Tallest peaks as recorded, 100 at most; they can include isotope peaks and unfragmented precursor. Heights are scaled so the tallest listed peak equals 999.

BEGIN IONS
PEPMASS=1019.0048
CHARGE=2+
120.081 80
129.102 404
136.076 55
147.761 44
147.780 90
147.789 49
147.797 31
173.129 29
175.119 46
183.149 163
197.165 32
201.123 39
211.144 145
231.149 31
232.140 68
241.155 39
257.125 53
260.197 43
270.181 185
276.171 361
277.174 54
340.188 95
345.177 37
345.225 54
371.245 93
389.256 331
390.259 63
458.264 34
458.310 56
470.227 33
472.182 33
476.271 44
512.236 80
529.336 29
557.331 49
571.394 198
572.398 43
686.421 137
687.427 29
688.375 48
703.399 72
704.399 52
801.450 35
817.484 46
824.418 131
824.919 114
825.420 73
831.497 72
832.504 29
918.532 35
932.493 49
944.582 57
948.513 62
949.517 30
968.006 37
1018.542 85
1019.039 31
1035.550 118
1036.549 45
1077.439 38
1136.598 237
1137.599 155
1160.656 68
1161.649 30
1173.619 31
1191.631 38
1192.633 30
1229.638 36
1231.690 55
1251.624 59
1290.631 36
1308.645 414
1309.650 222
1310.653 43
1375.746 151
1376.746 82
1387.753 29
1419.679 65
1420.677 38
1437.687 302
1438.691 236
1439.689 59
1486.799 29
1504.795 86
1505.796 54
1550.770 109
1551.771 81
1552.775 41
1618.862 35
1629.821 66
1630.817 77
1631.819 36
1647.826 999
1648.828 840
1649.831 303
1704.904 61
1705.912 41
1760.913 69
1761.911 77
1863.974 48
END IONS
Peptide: no peptide assigned
Precursor neutral mass: 2035.995 Da

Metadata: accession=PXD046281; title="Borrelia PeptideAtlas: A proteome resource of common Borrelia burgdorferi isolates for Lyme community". Sample from Borreliella burgdorferi. Sample conditions: run type: fraction series; strain: B31-5A4; extract: total proteome, high pH reversed-phase fractionation; fraction: fraction 5.